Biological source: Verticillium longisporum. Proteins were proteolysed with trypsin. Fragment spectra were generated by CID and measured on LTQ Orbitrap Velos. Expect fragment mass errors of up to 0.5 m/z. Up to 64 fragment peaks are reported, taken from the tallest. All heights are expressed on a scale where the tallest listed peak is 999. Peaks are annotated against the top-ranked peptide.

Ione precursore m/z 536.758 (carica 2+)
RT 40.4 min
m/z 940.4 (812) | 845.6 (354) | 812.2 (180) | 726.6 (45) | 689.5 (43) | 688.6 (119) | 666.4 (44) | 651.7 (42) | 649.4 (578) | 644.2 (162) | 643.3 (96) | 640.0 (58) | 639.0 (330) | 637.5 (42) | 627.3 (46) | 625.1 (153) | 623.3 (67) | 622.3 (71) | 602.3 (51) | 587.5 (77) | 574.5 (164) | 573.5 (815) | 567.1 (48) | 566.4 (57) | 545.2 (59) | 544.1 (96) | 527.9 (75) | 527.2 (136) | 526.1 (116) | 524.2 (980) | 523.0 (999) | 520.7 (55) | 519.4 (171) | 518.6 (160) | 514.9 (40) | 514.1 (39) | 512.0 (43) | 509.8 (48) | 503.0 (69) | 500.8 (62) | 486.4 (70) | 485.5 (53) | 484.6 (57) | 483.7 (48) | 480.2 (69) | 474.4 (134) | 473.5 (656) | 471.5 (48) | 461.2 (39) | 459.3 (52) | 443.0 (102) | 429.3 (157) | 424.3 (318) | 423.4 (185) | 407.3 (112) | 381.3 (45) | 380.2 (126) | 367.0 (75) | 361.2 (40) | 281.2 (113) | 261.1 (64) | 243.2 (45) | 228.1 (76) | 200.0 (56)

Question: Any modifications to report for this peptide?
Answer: No, nothing to report.

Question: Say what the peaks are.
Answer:
m/z 261.1: y2 +QN
m/z 424.3: y3 +Y
m/z 644.2: y5 +GY
m/z 429.3: b4
m/z 486.4: b5 +G
m/z 649.4: b6 +Y
m/z 812.2: b7 +Y
m/z 940.4: b8 +Q
m/z 627.3: y5-NH3

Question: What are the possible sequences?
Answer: APFIGYYQN
Confidence: 0.98

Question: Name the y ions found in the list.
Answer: y2, y3 and y5.

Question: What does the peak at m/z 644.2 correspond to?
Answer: That's y5 at m/z 644.2, in other words the last 5 residues (GYYQN), charge 1+.

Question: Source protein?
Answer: Crh-like protein (BN1708_003385, A0A0G4LG79), residues 279 to 287; it is shared, with other genes numbering 3.